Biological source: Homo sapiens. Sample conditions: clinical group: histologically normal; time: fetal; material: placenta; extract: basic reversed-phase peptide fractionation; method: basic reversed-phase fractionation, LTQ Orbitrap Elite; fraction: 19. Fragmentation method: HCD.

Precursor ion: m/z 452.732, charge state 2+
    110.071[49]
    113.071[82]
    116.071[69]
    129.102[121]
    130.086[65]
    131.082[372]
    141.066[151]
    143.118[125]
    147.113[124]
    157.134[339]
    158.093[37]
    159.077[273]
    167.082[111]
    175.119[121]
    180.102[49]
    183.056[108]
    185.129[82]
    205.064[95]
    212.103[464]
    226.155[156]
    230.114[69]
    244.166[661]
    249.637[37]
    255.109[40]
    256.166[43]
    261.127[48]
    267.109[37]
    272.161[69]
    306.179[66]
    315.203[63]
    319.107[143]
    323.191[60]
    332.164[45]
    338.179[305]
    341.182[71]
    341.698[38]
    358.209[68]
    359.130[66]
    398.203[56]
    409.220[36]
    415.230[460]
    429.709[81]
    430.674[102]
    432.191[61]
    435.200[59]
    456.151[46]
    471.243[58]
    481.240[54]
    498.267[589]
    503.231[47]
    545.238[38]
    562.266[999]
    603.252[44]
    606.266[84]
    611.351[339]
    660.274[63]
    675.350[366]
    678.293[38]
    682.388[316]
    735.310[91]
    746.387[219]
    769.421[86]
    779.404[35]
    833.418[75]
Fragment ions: 147.113 (y1 +K) | 244.166 (y2 +P) | 358.209 (y3 +N) | 415.230 (y4 +G) | 562.266 (y5 +M[Oxidation]) | 675.350 (y6 +I) | 338.179 (y6(2+)) | 746.387 (y7 +A) | 833.418 (y8 +S) | 159.077 (b2 +AS) | 230.114 (b3 +A) | 129.102 (y1-H2O) | 130.086 (y1-NH3) | 226.155 (y2-H2O) | 341.182 (y3-NH3) | 398.203 (y4-NH3) | 498.267 (y5-CH4SO) | 545.238 (y5-NH3) | 611.351 (y6-CH4SO) | 306.179 (y6-CH4SO(2+)) | 682.388 (y7-CH4SO) | 769.421 (y8-CH4SO) | 141.066 (b2-H2O) | 212.103 (b3-H2O) | 131.082 (a2) | 157.134 (internal AI-CO) | 185.129 (internal AI) | 205.064 (internal M[Oxidation]G) | 261.127 (internal IM[Oxidation]) | 272.161 (internal SAI) | 319.107 (internal M[Oxidation]GN) | 332.164 (internal AIM[Oxidation]) | 432.191 (internal IM[Oxidation]GN)
What it could be:
1. ASAIM[Oxidation]GNPK, probability 99%
Explained intensity: 79% | Bond coverage: 8 of 8 | Neutral mass: 903.449 Da | Order taken from the database: none